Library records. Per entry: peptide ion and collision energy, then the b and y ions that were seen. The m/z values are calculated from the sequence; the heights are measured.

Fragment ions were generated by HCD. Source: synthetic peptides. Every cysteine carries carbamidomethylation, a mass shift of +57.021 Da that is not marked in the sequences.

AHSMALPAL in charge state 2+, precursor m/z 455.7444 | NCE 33
132.102 | 46 [y1]
203.139 | 11 [y2]
209.103 | 24 [b2]
296.135 | 14 [b3]
300.192 | 40 [y3]
354.679 | 4 [b7++]
427.176 | 13 [b4]
498.213 | 65 [b5]
611.297 | 100 [b6]

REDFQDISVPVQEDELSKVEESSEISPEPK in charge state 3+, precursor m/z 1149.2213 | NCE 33
147.113 | 5 [y1]
244.166 | 73 [y2]
401.178 | 16 [b3]
470.261 | 29 [y4]
496.228 | 4 [b8++]
557.293 | 25 [y5]
670.377 | 6 [y6]
676.305 | 7 [b5]
773.386 | 4 [y14++]
791.332 | 35 [b6]
886.452 | 5 [y8]
894.449 | 4 [y16++]
904.416 | 16 [b7]
991.448 | 17 [b8]
1090.516 | 100 [b9]
1102.526 | 13 [y10]
1108.047 | 9 [b19++]
1178.574 | 16 [y21++]
1231.569 | 26 [y11]
1237.090 | 4 [b21++]
1286.638 | 15 [b11]
1330.637 | 20 [y12]
1414.696 | 6 [b12]
1458.732 | 8 [y13]
1543.739 | 5 [b13]
1545.764 | 14 [y14]
1601.749 | 5 [b28++]
1658.766 | 11 [b14]
1787.808 | 5 [b15]

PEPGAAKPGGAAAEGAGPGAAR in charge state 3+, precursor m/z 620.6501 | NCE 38
175.119 | 12 [y1]
227.103 | 58 [b2]
236.137 | 13 [y5++]
246.156 | 4 [y2]
264.648 | 6 [y6++]
300.167 | 3 [y7++]
317.193 | 2 [y3]
324.155 | 1 [b3]
326.177 | 4 [b7++]
374.215 | 9 [y4]
381.177 | 1 [b4]
431.725 | 1 [b10++]
452.214 | 1 [b5]
467.243 | 1 [b11++]
471.267 | 21 [y5]
523.251 | 1 [b6]
528.289 | 33 [y6]
599.326 | 13 [y7]
605.302 | 10 [y15++]
656.347 | 54 [y8]
669.350 | 12 [y16++]
704.868 | 2 [y17++]
740.387 | 3 [y18++]
768.898 | 5 [y19++]
785.390 | 23 [y9]
817.424 | 20 [y20++]
856.427 | 15 [y10]
927.464 | 9 [y11]
998.501 | 4 [y12]
1055.523 | 4 [y13]
1112.544 | 8 [y14]
1209.597 | 100 [y15]
1337.692 | 3 [y16]
1408.729 | 1 [y17]

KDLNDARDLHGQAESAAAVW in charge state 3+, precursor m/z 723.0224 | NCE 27
205.097 | 49 [y1]
304.166 | 12 [y2]
586.283 | 5 [b5]
717.858 | 5 [b13++]
782.379 | 10 [b14++]
825.895 | 4 [b15++]
861.414 | 22 [b16++]
896.932 | 40 [b17++]
932.447 | 100 [y9]
932.451 | 100 [b18++]
981.985 | 50 [b19++]

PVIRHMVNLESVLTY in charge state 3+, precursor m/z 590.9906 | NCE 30
182.081 | 81 [y1]
197.128 | 5 [b2]
283.129 | 66 [y2]
302.190 | 1 [b5++]
310.213 | 1 [b3]
367.710 | 4 [b6++]
396.213 | 3 [y3]
417.244 | 6 [b7++]
466.314 | 2 [b4]
474.266 | 20 [b8++]
530.808 | 22 [b9++]
582.313 | 1 [y5]
595.329 | 56 [b10++]
603.373 | 4 [b5]
638.845 | 100 [b11++]
688.379 | 34 [b12++]
734.413 | 4 [b6]
744.921 | 26 [b13++]
795.445 | 10 [b14++]
833.481 | 8 [b7]
947.524 | 4 [b8]
1060.608 | 2 [b9]
1189.651 | 2 [b10]
1276.683 | 2 [b11]
1375.751 | 3 [b12]

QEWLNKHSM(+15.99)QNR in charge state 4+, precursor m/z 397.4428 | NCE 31
175.119 | 62 [y1]
258.108 | 4 [b2]
289.162 | 50 [y2]
306.152 | 5 [y7+++]
326.148 | 10 [y5++]
344.166 | 13 [y8+++]
381.861 | 50 [y9+++]
394.677 | 67 [y6++]
417.220 | 96 [y3]
433.536 | 4 [b10+++]
443.888 | 21 [y10+++]
458.725 | 58 [y7++]
512.254 | 5 [b8++]
515.746 | 100 [y8++]
564.256 | 26 [y4]
572.288 | 60 [y9++]
651.288 | 73 [y5]
665.328 | 8 [y10++]
788.347 | 50 [y6]
916.442 | 5 [y7]

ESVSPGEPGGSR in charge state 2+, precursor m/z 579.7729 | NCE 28
217.082 | 9 [b2]
316.150 | 10 [b3]
376.194 | 1 [y4]
378.685 | 51 [y8++]
403.182 | 16 [b4]
422.201 | 26 [y9++]
471.736 | 2 [y10++]
473.247 | 45 [y5]
602.289 | 2 [y6]
659.311 | 10 [y7]
686.299 | 3 [b7]
756.363 | 100 [y8]
843.396 | 39 [y9]
942.464 | 6 [y10]

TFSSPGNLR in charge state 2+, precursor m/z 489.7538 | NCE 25
175.119 | 1 [y1]
249.123 | 39 [b2]
278.664 | 7 [y5++]
288.203 | 1 [y2]
322.180 | 2 [y6++]
336.155 | 5 [b3]
365.696 | 1 [y7++]
402.246 | 1 [y3]
423.187 | 1 [b4]
439.230 | 2 [y8++]
459.267 | 2 [y4]
520.240 | 1 [b5]
556.320 | 36 [y5]
643.352 | 17 [y6]
730.384 | 100 [y7]
804.389 | 1 [b8]
877.453 | 1 [y8]

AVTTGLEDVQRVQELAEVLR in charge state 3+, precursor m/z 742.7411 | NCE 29
171.113 | 49 [b2]
175.119 | 13 [y1]
272.160 | 19 [b3]
288.203 | 3 [y2]
373.208 | 8 [b4]
387.271 | 5 [y3]
430.230 | 5 [b5]
516.314 | 5 [y4]
543.314 | 2 [b6]
587.351 | 10 [y5]
606.857 | 13 [y10++]
635.344 | 7 [b12++]
670.886 | 16 [y11++]
672.356 | 7 [b7]
720.420 | 25 [y12++]
777.934 | 33 [y13++]
820.436 | 4 [b15++]
829.478 | 9 [y7]
842.455 | 59 [y14++]
898.997 | 25 [y15++]
927.508 | 100 [y16++]
957.536 | 9 [y8]
978.031 | 50 [y17++]
1028.555 | 76 [y18++]

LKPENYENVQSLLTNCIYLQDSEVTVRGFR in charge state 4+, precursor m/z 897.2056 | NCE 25
175.119 | 7 [y1]
242.186 | 17 [b2]
268.159 | 3 [y4++]
494.740 | 7 [b8++]
525.788 | 10 [y9++]
544.275 | 5 [b9++]
583.302 | 6 [y10++]
608.304 | 7 [b10++]
647.331 | 14 [y11++]
651.820 | 12 [b11++]
703.873 | 18 [y12++]
745.388 | 4 [b6]
785.405 | 56 [y13++]
841.947 | 40 [y14++]
874.430 | 9 [b7]
921.962 | 36 [y15++]
952.465 | 3 [b16++]
978.983 | 51 [y16++]
988.473 | 21 [b8]
1009.007 | 7 [b17++]
1029.507 | 100 [y17++]
1050.569 | 12 [y9]
1086.049 | 73 [y18++]
1087.542 | 45 [b9]
1090.538 | 5 [b18++]
1115.545 | 5 [y28+++]
1142.591 | 16 [y19++]
1186.107 | 37 [y20++]
1215.600 | 6 [b10]
1250.137 | 13 [y21++]
1302.632 | 5 [b11]
1415.717 | 5 [b12]

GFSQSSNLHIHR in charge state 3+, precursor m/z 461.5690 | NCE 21
175.119 | 3 [y1]
205.097 | 17 [b2]
281.664 | 1 [y4++]
292.129 | 4 [b3]
312.178 | 3 [y2]
338.206 | 1 [y5++]
395.228 | 1 [y6++]
420.188 | 1 [b4]
425.262 | 3 [y3]
438.744 | 6 [y7++]
482.260 | 33 [y8++]
507.220 | 1 [b5]
546.289 | 12 [y9++]
562.321 | 2 [y4]
589.805 | 100 [y10++]
604.794 | 1 [b11++]
675.405 | 1 [y5]
876.480 | 1 [y7]
963.512 | 2 [y8]

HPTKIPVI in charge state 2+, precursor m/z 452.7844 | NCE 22
132.102 | 12 [y1]
235.119 | 15 [b2]
328.223 | 19 [y3]
337.703 | 10 [b6++]
384.255 | 38 [y7++]
387.237 | 100 [b7++]
441.307 | 3 [y4]
577.346 | 12 [b5]
670.450 | 5 [y6]
767.503 | 40 [y7]

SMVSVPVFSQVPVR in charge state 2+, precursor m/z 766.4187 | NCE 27
175.119 | 1 [y1]
219.080 | 12 [b2]
318.148 | 7 [b3]
371.240 | 4 [y3]
405.180 | 5 [b4]
470.309 | 1 [y4]
504.249 | 2 [b5]
514.798 | 9 [y9++]
685.399 | 2 [y6]
832.468 | 5 [y7]
931.536 | 2 [y8]
1028.589 | 100 [y9]
1127.657 | 3 [y10]
1214.689 | 7 [y11]
1313.758 | 1 [y12]